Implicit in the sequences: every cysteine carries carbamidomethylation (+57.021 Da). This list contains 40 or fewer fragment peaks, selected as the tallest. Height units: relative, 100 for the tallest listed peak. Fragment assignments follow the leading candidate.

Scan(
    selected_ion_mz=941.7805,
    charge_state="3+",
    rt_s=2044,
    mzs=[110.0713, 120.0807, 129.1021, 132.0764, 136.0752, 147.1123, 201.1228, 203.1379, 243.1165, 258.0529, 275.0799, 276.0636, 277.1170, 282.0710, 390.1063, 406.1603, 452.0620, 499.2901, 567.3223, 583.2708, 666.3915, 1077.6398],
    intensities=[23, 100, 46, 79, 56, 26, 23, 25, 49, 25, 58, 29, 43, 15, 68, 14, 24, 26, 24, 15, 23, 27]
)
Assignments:
  147.1123 y1
  567.3223 y4
  666.3915 y5
  1077.6398 y9
  275.0799 b2
  390.1063 b3
  129.1021 y1-H2O
  258.0529 b2-NH3
  276.0636 int. CD
  277.1170 int. FE
  406.1603 int. FEE
  120.0807 imm. F
  136.0752 imm. Y
Putative IDs:
* NCDLFEEVGEYDFQNALIVRYTK (prob. 90%)
Mods: only the fixed ones
Backbone bonds with an ion: 6 of 22
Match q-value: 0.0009
Source protein: Albumin (ALB, P35747)
Location: 414-436
Species: Equus caballus
Precursor neutral mass: 2822.320 Da

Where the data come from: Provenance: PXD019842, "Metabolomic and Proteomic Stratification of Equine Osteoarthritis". The analysed material came from Equus caballus. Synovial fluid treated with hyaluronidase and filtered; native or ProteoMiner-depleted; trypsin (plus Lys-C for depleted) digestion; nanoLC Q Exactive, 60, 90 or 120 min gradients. Experimental condition: material: synovial fluid; extract: ProteoMiner depleted. Protease used: trypsin. These spectra were measured on Q Exactive.